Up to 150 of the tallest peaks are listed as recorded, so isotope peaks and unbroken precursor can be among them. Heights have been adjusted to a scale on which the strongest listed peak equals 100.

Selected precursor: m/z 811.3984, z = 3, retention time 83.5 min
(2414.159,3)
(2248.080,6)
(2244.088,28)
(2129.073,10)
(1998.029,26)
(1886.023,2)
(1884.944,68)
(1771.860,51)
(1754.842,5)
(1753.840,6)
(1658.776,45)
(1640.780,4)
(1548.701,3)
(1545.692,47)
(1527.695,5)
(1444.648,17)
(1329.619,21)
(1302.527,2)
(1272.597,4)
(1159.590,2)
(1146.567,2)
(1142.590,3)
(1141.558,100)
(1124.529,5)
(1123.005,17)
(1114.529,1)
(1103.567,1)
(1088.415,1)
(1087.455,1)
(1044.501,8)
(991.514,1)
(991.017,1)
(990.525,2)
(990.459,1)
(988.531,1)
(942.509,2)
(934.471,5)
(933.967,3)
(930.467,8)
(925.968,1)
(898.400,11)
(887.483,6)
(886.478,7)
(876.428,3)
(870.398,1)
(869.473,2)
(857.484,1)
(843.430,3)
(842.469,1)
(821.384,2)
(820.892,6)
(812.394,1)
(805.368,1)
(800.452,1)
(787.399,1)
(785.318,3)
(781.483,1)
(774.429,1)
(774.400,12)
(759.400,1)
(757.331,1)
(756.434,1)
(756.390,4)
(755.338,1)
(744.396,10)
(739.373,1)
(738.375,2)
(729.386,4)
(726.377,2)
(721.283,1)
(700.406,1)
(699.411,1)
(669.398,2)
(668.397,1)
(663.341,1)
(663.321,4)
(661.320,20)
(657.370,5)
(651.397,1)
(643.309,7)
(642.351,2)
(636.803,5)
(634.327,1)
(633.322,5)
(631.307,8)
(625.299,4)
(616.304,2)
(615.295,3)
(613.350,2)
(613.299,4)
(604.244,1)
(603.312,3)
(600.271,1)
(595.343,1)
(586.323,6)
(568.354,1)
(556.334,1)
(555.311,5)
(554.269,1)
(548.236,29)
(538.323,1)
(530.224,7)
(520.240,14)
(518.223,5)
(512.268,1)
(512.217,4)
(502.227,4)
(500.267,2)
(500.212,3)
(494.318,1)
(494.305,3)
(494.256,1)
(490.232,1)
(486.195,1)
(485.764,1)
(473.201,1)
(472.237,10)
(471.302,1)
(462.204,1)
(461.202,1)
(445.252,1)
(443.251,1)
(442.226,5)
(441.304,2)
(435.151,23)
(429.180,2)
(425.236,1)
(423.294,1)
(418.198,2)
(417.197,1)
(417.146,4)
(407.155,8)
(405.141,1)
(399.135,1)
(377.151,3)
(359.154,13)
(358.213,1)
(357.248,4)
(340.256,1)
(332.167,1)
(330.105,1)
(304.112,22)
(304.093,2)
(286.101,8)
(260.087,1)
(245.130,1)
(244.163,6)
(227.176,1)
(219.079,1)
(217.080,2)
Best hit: STDMIILLTDGMPNSGEYHLPK
Probability correct: 0.99
Chemical formula: C106H170N26O35S2
Theoretical neutral mass: 2431.1763 Da
Precursor mass error: -1.2 ppm
Explained intensity: 73%
Stretches of unproven order: S1-T2, G16-E17, P21-K22
Assigned peaks: 217.08 -> TD internal; 227.18 -> II internal; 244.16 -> y2; 245.13 -> MI internal; 286.10 -> b3-H2O; 304.09 -> DGM internal; 304.11 -> b3; 340.26 -> IIL internal; 357.25 -> y3; 358.21 -> MII internal; 405.14 -> TDGM internal; 407.16 -> a4; 417.15 -> b4-H2O; 435.15 -> b4; 441.30 -> ILLT internal; 443.25 -> LLTD internal; 461.20 -> TDMI internal; 494.31 -> y4; 520.24 -> a5; 530.22 -> b5-H2O; 548.24 -> b5; 633.32 -> a6; 634.33 -> a6 iso1; 636.80 -> y11^2+; 643.31 -> b6-H2O; 657.37 -> y5; 661.32 -> b6; 756.39 -> b7-H2O; 774.40 -> b7; 820.89 -> y15-H2O^2+; 821.38 -> y15-NH3^2+; 843.43 -> y7; 869.47 -> b8-H2O; 930.47 -> y8; 933.97 -> y17-H2O^2+; 934.47 -> y17-H2O^2+ iso1; 988.53 -> b9; 1044.50 -> y9; 1103.57 -> b10; 1124.53 -> y10-NH3; 1141.56 -> y10; 1272.60 -> y11; 1329.62 -> y12; 1444.65 -> y13; 1527.70 -> y14-H2O; 1545.69 -> y14; 1640.78 -> y15-H2O; 1658.78 -> y15; 1753.84 -> y16-H2O; 1754.84 -> y16-H2O iso1; 1771.86 -> y16; 1884.94 -> y17; 1998.03 -> y18; 2129.07 -> y19; 2244.09 -> y20

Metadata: Proteins were cut into peptides with trypsin. Mass spectrometer used: timsTOF Pro.